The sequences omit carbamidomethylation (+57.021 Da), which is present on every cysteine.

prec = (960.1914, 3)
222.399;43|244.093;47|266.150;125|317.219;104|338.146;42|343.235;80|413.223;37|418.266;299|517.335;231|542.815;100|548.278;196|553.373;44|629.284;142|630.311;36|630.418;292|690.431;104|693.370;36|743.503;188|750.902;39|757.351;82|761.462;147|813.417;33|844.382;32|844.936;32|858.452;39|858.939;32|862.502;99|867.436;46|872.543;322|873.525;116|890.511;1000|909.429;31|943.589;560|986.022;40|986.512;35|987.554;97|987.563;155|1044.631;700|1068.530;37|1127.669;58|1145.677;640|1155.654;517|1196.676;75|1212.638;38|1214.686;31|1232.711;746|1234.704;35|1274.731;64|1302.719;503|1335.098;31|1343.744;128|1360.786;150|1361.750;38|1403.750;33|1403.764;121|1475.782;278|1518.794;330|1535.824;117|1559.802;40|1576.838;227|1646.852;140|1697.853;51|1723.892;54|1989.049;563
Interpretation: KTLPIHAEPPAFTDQSTTAEILVTGIK
Est. probability: 99%
Formula: C130H212N32O41
Error: +1.2 ppm
Share of listed intensity explained: 85%
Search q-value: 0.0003
Protein's organism: Verticillium dahliae
Precursor neutral mass: 2877.552 Da
Residues whose order the peaks leave open: K1-L3, P4-I5, G25-K27
Ion assignments:
222.399;43 = unassigned|244.093;47 = internal-DQ|266.150;125 = internal-PPA|317.219;104 = y3|338.146;42 = internal-HAE|343.235;80 = b3|413.223;37 = unassigned|418.266;299 = y4|517.335;231 = y5|542.815;100 = b10++|548.278;196 = unassigned|553.373;44 = b5|629.284;142 = unassigned|630.311;36 = unassigned|630.418;292 = y6|690.431;104 = b6|693.370;36 = unassigned|743.503;188 = y7|750.902;39 = b14-H2O++|757.351;82 = unassigned|761.462;147 = b7|813.417;33 = unassigned|844.382;32 = unassigned|844.936;32 = unassigned|858.452;39 = b16-H2O++|858.939;32 = b16-NH3++|862.502;99 = unassigned|867.436;46 = b16++|872.543;322 = y8|873.525;116 = unassigned|890.511;1000 = b8|909.429;31 = unassigned|943.589;560 = y9|986.022;40 = y19-H2O++|986.512;35 = y19-NH3++|987.554;97 = unassigned|987.563;155 = b9|1044.631;700 = y10|1068.530;37 = b20++|1127.669;58 = y11-H2O|1145.677;640 = y11|1155.654;517 = b11|1196.676;75 = unassigned|1212.638;38 = unassigned|1214.686;31 = y12-H2O|1232.711;746 = y12|1234.704;35 = unassigned|1274.731;64 = a12|1302.719;503 = b12|1335.098;31 = unassigned|1343.744;128 = y13-NH3|1360.786;150 = unassigned|1361.750;38 = unassigned|1403.750;33 = unassigned|1403.764;121 = b13|1475.782;278 = y14|1518.794;330 = b14|1535.824;117 = unassigned|1559.802;40 = y15-NH3|1576.838;227 = y15|1646.852;140 = b15|1697.853;51 = unassigned|1723.892;54 = y16|1989.049;563 = y19

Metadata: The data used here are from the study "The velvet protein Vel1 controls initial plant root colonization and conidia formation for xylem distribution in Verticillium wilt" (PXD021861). Sample: Verticillium dahliae JR2. The sample: strain: JR2; material: mycelium; medium: potato dextrose medium; time: 72 h growth; extract: GFP-Trap affinity pull-down. The digestion used trypsin. Note that the instrument was Q Exactive HF. Fragment m/z values are singly charged equivalents where a charge could be assigned, and as recorded otherwise.